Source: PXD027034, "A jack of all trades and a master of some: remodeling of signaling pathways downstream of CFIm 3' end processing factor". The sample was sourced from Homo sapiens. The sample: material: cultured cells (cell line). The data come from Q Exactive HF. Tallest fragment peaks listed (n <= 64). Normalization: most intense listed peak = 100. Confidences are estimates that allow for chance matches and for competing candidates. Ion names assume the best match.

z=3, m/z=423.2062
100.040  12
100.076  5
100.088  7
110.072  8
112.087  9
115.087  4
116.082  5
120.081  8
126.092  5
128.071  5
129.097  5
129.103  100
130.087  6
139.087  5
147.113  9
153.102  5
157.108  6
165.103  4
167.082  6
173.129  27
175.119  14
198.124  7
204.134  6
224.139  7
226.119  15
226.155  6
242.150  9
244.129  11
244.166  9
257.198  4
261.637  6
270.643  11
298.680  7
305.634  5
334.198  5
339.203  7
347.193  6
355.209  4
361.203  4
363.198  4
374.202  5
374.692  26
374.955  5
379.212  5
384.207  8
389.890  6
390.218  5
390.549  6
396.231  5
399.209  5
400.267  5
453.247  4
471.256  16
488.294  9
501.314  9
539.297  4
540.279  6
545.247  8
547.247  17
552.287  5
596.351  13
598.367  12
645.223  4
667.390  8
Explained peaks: no assignments
Match: unknown
Measured neutral mass: 1266.597 Da